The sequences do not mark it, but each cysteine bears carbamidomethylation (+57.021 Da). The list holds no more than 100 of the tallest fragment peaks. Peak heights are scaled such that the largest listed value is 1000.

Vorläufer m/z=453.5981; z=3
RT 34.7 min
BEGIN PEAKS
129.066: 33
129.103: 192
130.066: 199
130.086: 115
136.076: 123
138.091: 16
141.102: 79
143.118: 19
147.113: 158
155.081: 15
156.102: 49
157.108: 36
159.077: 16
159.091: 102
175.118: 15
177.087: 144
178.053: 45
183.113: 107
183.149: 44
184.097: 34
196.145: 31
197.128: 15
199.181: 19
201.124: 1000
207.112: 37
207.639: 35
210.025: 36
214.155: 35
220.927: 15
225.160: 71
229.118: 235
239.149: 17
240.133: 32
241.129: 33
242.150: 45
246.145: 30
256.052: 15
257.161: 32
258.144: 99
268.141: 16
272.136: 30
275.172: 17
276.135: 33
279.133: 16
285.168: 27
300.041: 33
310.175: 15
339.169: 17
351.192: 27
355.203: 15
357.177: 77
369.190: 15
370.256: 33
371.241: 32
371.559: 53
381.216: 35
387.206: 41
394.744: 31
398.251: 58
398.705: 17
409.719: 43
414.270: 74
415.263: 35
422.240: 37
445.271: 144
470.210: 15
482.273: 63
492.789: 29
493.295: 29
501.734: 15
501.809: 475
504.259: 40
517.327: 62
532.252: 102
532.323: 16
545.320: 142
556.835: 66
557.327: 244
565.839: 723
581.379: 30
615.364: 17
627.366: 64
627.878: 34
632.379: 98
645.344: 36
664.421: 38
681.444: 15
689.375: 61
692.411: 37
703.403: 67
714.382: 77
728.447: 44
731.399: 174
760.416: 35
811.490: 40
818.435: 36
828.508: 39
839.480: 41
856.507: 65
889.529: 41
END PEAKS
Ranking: {"DLQLTRPIFQK": 0.99}
Chemical formula: C62H103N17O17
Precursor mass error: +0.5 ppm
Share of listed intensity explained: 54%
Backbone bonds with an ion: 8 of 10
Precursor neutral mass: 1357.772 Da
Peak assignments:
129.103: y1-H2O
130.086: y1-NH3
138.091: y2²⁺
147.113: y1
201.124: a2
214.155: internal LQ-CO
229.118: b2
242.150: internal LQ
257.161: y2-H2O
258.144: y2-NH3
275.172: y2
276.135: internal FQ
339.169: b3-H2O
355.203: b6-H2O²⁺
357.177: b3
371.241: internal LTR
394.744: y6²⁺
422.240: y3
445.271: y7²⁺
493.295: y8-NH3²⁺
501.809: y8²⁺
556.835: y9-H2O²⁺
557.327: y9-NH3²⁺
565.839: y9²⁺
632.379: y5
889.529: y7

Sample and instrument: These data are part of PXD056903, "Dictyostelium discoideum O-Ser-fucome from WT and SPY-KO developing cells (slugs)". Sample source (organism): Dictyostelium discoideum. The sample: strain: AX3; genotype: wild type; treatment: immunoprecipitation with anti-O-Ser-fucose antibody; extract: anti-FOS immunoprecipitate. Peptides were produced with trypsin as the protease. The instrument in this experiment was Q Exactive Plus; ions were fragmented by HCD.